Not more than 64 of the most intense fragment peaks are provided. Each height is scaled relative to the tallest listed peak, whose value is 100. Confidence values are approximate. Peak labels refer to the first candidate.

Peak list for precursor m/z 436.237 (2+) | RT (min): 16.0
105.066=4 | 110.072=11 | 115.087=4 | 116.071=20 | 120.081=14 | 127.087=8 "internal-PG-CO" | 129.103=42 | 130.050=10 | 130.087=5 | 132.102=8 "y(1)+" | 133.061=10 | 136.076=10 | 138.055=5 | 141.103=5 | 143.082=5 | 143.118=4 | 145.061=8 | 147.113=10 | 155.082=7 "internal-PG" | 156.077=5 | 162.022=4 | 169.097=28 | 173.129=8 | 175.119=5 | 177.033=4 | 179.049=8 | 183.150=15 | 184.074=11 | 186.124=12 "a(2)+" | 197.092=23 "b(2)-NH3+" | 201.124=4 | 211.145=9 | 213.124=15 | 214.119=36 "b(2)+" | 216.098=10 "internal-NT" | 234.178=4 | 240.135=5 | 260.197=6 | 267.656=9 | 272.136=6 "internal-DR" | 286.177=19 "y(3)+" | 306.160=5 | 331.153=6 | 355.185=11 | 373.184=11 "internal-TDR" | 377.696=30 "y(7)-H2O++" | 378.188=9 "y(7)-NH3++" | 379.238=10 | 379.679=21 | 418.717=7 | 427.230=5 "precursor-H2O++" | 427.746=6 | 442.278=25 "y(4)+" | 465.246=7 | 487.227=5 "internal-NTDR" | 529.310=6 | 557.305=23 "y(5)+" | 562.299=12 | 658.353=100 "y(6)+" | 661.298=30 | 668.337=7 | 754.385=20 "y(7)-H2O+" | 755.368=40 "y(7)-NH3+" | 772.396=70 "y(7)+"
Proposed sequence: VNTDRPGL
ID confidence: 0.99
Modified residues: none
Calculated mass: 870.4559 Da
Matched intensity: 52%
Backbone bonds with an ion: 6 of 7
Protein match: Acyl-CoA-binding protein (Dbi, P31786)
Protein positions: 40-47
Observed mass: 870.459 Da
Order not fixed by the main ion series: P6-G7

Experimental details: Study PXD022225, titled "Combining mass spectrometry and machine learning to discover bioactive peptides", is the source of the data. This one is from Mus musculus. Protease: none. Precursors were fragmented using HCD.